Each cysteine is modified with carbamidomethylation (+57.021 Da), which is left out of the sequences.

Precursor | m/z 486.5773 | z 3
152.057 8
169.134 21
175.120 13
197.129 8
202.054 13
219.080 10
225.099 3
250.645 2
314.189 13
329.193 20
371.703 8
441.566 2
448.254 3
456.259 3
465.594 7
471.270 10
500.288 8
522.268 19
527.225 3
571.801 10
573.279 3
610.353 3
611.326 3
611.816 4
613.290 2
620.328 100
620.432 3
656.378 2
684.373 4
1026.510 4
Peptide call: AM[Oxidation]PVATEDRPAQR - near certain
Modifications: oxidation on M2
Chemical formula: C59H100N20O21S
Monoisotopic mass: 1456.7093 Da
Precursor mass error: +0.6 ppm
Cleavages seen: 7 of 12
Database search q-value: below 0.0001
Organism: Ruegeria pomeroyi
Stretches of unproven order: A1-M2, A5-E7, P10-Q12
Identified fragments: 169.134 (int. PV-CO), 175.120 (y1), 197.129 (int. PV), 219.080 (b2), 314.189 (y5 2+), 371.703 (y6 2+), 471.270 (y4), 522.268 (y9 2+), 571.801 (y10 2+), 611.326 (y11-H2O 2+), 611.816 (y11-NH3 2+), 620.328 (y11 2+)

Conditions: The study's record names Alteromonas macleodii and Ruegeria pomeroyi DSS-3. Sample conditions: strain: DSS-3; material: cells; medium: acetate. The digest was prepared with trypsin. Measurements were performed with Orbitrap Fusion as the instrument.